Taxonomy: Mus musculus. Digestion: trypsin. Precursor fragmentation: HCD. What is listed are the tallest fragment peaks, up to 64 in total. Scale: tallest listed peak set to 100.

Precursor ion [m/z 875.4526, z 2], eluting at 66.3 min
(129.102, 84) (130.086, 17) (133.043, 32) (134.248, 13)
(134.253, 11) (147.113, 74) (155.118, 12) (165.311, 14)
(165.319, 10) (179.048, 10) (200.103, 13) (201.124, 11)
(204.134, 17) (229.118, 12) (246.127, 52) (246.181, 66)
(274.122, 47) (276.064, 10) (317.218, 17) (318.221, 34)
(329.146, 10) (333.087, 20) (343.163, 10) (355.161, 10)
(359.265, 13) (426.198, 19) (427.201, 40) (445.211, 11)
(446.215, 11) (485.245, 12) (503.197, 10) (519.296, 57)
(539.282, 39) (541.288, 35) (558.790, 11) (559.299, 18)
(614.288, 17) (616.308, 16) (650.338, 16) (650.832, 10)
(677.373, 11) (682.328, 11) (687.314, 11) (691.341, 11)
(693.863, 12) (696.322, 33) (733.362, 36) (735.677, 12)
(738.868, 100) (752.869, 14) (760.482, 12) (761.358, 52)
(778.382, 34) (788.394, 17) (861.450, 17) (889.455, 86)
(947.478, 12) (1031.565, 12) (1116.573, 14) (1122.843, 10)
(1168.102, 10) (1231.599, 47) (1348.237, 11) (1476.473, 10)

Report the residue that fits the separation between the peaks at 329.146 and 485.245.
The separation is 156.099, consistent with arginine (R) at residue mass 156.101.

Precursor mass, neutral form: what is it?
Take the m/z, subtract 1.00728, multiply what remains by 2, and you get 1748.891 Da.

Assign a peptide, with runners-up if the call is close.
AGAEREFKGLGDC[Carbamidomethyl]LVK
Estimated probability: 0.99
Competing matches: -

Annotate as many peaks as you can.
129.102 y1-H2O; 130.086 y1-NH3; 133.043 C(cam) immonium; 147.113 y1; 200.103 b3; 246.181 y2; 329.146 b4; 333.087 internal GDC[Carbamidomethyl]; 343.163 internal GLGD; 359.265 y3; 485.245 b5; 519.296 y4; 558.790 b11++; 614.288 b6; 616.308 b12++; 687.314 b13-H2O++; 691.341 y6; 696.322 b13++; 733.362 a7; 752.869 b14++; 761.358 b7; 861.450 y8; 889.455 b8; 1116.573 b11; 1231.599 b12